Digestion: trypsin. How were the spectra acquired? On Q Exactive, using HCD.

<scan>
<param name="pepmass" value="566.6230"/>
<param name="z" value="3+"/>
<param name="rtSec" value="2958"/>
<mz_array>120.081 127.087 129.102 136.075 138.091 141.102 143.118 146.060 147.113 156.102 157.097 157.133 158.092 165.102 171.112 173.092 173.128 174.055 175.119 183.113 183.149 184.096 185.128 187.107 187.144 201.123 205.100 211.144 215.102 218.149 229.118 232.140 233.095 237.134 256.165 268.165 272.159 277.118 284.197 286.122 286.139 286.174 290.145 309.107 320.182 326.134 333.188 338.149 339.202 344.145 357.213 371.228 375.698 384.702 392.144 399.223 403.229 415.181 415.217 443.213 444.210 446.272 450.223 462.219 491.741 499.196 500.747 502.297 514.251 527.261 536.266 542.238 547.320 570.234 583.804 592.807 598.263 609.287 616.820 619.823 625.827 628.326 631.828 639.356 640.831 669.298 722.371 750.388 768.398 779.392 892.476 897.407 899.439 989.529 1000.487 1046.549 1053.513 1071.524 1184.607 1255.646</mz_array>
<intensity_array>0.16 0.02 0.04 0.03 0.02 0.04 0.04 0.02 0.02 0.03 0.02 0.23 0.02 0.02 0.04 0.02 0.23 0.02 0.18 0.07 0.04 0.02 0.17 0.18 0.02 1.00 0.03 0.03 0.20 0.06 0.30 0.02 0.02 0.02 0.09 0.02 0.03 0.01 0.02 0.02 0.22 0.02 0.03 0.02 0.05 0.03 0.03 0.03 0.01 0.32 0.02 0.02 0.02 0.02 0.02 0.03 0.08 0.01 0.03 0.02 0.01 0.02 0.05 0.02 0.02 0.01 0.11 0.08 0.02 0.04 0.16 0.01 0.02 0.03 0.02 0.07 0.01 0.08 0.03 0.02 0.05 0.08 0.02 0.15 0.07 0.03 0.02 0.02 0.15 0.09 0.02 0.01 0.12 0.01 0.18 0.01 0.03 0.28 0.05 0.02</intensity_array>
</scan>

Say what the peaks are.
- 175.119: y1
- 290.145: y2
- 403.229: y3
- 502.297: y4
- 639.356: y5
- 320.182: y5^2+
- 768.398: y6
- 384.702: y6^2+
- 899.439: y7
- 450.223: y7^2+
- 1000.487: y8
- 500.747: y8^2+
- 1071.524: y9
- 536.266: y9^2+
- 1184.607: y10
- 592.807: y10^2+
- 1255.646: y11
- 628.326: y11^2+
- 229.118: b2
- 344.145: b3
- 443.213: b4
- 514.251: b5
- 158.092: y1-17
- 750.388: y6-18
- 375.698: y6-18^2+
- 491.741: y8-18^2+
- 1053.513: y9-18
- 527.261: y9-18^2+
- 583.804: y10-18^2+
- 326.134: b3-18
- 201.123: a2
- 415.217: a4
- 143.118: int VA-28
- 157.133: int AI-28
- 171.112: int VA
- 173.092: int AT
- 185.128: int AI
- 187.107: int DV-28
- 205.100: int TM-28
- 215.102: int DV
- 233.095: int TM
- 237.134: int HV
- 256.165: int AIA
- 268.165: int IAT-18
- 284.197: int VAI
- 286.139: int DVA
- 286.174: int IAT
- 357.213: int AIAT
- 399.223: int LDVA
- 499.196: int TMEH

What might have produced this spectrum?
DLDVAIATMEHVLDR
Confidence in the match: 99%